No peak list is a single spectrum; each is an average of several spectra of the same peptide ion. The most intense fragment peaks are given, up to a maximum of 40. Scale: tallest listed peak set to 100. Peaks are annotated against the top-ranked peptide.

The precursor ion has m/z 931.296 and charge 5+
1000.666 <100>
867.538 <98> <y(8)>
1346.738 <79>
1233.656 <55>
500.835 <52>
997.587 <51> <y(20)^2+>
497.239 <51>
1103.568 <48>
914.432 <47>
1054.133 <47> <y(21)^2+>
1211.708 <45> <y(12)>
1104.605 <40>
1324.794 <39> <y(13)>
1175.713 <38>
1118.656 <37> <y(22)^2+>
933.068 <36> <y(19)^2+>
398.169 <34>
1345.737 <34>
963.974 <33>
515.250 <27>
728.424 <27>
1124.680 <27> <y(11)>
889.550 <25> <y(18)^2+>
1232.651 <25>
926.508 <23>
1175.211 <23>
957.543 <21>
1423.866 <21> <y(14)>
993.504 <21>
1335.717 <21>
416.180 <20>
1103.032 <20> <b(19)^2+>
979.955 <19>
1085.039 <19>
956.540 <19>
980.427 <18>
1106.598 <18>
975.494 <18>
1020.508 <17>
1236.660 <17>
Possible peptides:
1) FVMPGAALNEDEFRQLEEQVLEIESGAILVISGSLPPGVKLEK: probable
Modifications: none | Chemical formula: C209H339N51O66S | Share of listed intensity explained: 32% | Cleavages seen: 11 of 42 | Protein: ATP-dependent 6-phosphofructokinase isozyme 2 (pfkB, P06999) | Position in protein: 106-148 | Organism: Escherichia coli

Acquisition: Organism: Escherichia coli. Fragment ions were generated by HCD.